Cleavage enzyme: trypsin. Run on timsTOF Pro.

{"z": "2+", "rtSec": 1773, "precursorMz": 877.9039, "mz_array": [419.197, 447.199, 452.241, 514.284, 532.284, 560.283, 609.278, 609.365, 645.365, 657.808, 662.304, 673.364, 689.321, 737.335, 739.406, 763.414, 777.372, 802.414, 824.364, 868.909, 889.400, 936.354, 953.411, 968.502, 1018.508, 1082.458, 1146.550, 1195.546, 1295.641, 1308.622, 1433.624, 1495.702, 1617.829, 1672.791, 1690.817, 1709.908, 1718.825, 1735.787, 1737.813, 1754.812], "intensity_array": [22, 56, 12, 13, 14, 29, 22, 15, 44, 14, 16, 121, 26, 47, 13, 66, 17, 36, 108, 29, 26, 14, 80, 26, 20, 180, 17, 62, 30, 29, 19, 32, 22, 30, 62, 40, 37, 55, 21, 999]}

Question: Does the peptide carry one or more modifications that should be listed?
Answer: Yes, it carries oxidation on M1 and oxidation on M11.

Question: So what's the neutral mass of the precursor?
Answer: 1753.793 Da. Working: subtract the proton mass 1.00728 from the m/z, then multiply by 2.

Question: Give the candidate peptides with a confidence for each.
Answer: M(ox)LGELLEESQM(ox)EASR
P(correct): 0.99

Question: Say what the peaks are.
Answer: 1754.812 = precursor | 1082.458 = y9 | 673.364 = b6 | 824.364 = y7 | 953.411 = y8 | 1195.546 = y10 | 447.199 = b4 | 737.335 = y6 | 802.414 = b7 | 868.909 = precursor-H2O++ | 560.283 = b5 | 1308.622 = y11 | 609.278 = y5 | 1146.550 = b10 | 609.365 = b6-CH4SO | 532.284 = a5

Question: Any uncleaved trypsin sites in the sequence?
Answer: None were missed.

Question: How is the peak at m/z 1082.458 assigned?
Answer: m/z 1082.458 is assigned as y9, that is, the last 9 residues (EESQMEASR), charge 1+.

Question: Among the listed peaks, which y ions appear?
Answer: y5, y6, y7, y8, y9, y10 and y11.

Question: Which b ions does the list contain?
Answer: b4, b5, b6, b7 and b10.